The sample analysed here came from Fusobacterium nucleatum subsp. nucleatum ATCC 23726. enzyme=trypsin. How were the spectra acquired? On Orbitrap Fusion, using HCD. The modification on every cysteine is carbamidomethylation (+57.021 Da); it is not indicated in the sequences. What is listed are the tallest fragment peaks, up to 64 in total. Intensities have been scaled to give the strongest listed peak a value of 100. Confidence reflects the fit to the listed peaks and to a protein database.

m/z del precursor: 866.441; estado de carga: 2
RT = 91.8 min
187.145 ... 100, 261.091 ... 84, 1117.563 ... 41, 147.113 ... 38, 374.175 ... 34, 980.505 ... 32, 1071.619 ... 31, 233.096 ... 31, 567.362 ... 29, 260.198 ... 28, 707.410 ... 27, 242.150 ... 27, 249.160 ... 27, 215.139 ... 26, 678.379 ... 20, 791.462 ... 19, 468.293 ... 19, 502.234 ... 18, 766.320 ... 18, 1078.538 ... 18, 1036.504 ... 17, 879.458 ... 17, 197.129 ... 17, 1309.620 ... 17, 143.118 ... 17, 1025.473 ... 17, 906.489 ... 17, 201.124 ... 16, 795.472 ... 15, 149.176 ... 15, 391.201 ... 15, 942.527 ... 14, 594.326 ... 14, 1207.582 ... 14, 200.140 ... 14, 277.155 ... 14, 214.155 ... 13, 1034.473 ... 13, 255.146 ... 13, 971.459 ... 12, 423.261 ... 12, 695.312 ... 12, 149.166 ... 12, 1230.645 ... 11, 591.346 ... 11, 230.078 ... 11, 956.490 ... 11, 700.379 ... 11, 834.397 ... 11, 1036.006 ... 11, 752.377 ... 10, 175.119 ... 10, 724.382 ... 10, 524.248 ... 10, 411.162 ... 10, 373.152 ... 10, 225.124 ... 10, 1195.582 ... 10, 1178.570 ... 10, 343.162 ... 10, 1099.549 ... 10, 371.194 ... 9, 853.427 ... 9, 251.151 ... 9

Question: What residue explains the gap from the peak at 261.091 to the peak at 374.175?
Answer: With a residue mass of 113.084, leucine or isoleucine (L/I) matches the gap of 113.084.

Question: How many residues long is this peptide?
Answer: 15 residues long.

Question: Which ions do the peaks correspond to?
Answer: {"y1": 147.113, "y2": 260.198, "y3": 423.261, "y5": 594.326, "y6": 707.410, "y8": 879.458, "y9": 980.505, "y10": 1117.563, "y11": 1230.645, "b2": 261.091, "b3": 374.175, "b4": 502.234, "b6": 752.377, "b7": 853.427, "b9": 1025.473, "b11": 1195.582, "b12": 1309.620, "y10-H2O": 1099.549, "a2": 233.096, "a6": 724.382, "GDIG internal": 343.162, "ELQ internal": 371.194, "NYL internal": 391.201, "HTGD internal": 411.162}

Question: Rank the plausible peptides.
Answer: MELQLHTGDIGNYLK, probability 0.99

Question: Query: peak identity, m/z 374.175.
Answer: m/z 374.175, ion b3, the first 3 residues (MEL), charge 1+.

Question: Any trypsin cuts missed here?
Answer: The peptide contains none.

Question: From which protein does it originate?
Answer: Transcriptional regulator, Fur family (fur, D5RF72), residues 1 to 15.